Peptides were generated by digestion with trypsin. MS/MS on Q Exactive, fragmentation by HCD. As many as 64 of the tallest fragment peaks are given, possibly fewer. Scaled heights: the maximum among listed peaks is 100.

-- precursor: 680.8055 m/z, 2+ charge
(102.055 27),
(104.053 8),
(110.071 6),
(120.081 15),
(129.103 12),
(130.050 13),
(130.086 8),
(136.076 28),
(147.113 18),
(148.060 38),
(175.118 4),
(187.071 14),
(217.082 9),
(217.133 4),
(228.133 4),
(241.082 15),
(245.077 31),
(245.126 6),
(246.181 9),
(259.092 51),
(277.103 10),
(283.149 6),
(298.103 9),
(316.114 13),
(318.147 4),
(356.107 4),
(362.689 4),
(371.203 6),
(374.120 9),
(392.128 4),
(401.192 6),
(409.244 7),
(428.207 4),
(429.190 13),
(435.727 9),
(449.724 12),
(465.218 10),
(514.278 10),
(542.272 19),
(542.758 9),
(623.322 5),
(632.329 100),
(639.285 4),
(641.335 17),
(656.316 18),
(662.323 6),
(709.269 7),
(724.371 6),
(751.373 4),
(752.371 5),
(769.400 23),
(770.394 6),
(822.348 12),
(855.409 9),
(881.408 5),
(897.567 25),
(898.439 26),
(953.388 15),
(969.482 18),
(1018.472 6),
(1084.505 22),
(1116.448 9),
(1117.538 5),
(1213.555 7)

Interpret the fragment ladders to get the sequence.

Given a precursor m/z of 680.8055 and a charge of 2+, the neutral mass equals 1359.596 Da.

Reading the y ions from the C-terminus, with water plus a proton (19.018) as the start:
y1 148.060: +129.042 = E
y2 277.103: +129.043 = E
y3 392.128: +115.025 = D
Intact peptide (MH+) less the final y ion: 968.48 = a gap that this step does not resolve

b-ion ladder, read starting at the N-terminus, from a single proton (1.007):
b 429.190: +428.183 = a gap that this step does not resolve
b 542.272: +113.082 = L/I
b 656.316: +114.044 = N
b 769.400: +113.084 = L/I
b 898.439: +129.039 = E
b 969.482: +71.043 = A
b 1084.505: +115.023 = D
b 1213.555: +129.050 = E
Interval from the last b ion to the full peptide (MH+ less H2O): 129.04 = E

Together the steps give [428.183 Da]LNLEADEE, with each open stretch written as its mass. Mass does not tell L from I, so L stands for either.

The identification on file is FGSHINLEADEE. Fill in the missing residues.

FGSH accounts for the 428.183 gap (calc. 428.181).
Total: 1359.594 Da calculated, 1359.596 Da from the precursor.

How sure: confident
Annotation: 259.092 -> y2-H2O | 148.060 -> y1 | 102.055 -> imm. E | 898.439 -> b8 | 769.400 -> b7 | 1084.505 -> b10 | 542.272 -> b5 | 656.316 -> b6 | 969.482 -> b9 | 120.081 -> imm. F | 130.050 -> y1-H2O | 316.114 -> internal-EAD | 429.190 -> b4 | 449.724 -> b8²⁺ | 277.103 -> y2 | 514.278 -> a5 | 374.120 -> y3-H2O | 542.758 -> b10²⁺ | 298.103 -> internal-EAD-H2O | 1213.555 -> b11 | 110.071 -> imm. H | 401.192 -> a4 | 752.371 -> b7-NH3 | 881.408 -> b8-NH3 | 639.285 -> b6-NH3 | 392.128 -> y3